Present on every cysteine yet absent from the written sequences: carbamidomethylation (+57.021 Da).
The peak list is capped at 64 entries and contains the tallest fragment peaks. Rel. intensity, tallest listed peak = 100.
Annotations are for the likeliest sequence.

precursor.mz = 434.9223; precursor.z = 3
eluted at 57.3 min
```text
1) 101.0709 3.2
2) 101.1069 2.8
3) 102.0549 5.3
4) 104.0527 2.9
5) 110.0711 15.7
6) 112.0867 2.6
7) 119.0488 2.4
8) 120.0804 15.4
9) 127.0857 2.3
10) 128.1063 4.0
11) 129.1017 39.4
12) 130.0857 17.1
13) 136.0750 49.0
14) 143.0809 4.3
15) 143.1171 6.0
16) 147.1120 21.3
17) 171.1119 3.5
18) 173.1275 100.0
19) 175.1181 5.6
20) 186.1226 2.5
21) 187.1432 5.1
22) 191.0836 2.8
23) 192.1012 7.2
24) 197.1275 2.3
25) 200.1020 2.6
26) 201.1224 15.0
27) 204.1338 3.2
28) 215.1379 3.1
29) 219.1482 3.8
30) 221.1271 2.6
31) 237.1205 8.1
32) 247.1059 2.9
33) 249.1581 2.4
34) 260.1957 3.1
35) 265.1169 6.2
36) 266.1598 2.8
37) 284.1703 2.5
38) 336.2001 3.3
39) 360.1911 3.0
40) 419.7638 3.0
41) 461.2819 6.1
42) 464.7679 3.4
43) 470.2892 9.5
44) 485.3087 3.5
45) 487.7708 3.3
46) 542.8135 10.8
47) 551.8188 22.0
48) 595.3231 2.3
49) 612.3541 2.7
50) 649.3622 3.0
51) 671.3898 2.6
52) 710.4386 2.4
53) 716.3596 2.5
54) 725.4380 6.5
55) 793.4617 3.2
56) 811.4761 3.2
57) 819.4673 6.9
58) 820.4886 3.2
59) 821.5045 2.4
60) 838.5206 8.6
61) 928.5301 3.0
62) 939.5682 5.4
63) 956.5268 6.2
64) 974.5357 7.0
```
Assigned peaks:
101.11	immonium K
110.07	immonium H
112.09	immonium R-NH3
129.10	y(1)-H2O
130.09	y(1)-NH3
136.08	immonium Y
147.11	y(1)
173.13	a(2)
187.14	TI-CO internal
197.13	TI-H2O internal
201.12	b(2)
215.14	TI internal
237.12	YT-CO internal
247.11	YT-H2O internal
265.12	YT internal
266.16	y(2)-H2O
284.17	y(2)
419.76	y(7)++
461.28	y(8)-H2O++
470.29	y(8)++
542.81	y(9)-H2O++
551.82	y(9)++
595.32	y(5)-NH3
612.35	y(5)
725.44	y(6)
838.52	y(7)
939.57	y(8)
Plausible peptides:
  SLYTIIRATHK | 0.99
Monoisotopic mass: 1301.7456 Da | Share of listed intensity explained: 72% | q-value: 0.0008

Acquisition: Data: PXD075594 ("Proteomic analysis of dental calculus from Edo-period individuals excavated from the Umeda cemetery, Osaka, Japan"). Palaeoproteomic analysis of dental calculus from premodern commoners buried in an urban cemetery, used to identify dietary proteins and assess the accessibility of food items. Calculus from each individual was extracted separately, and EDTA and pellet fractions were analysed by LC-MS/MS alongside bone collagen stable isotope analysis. Calculus (<10 mg) decalcified with EDTA (Tryps-IN protocol); EDTA supernatant and washed pellet fractions digested with trypsin and Lys-C, C18 StageTip cleanup; LC-MS/MS on Orbitrap Q Exactive Plus. Recorded for this sample: organism: Homo sapiens; material: dental calculus (archaeological). Proteolysis: trypsin. Data were collected with HCD fragmentation on Q Exactive Plus.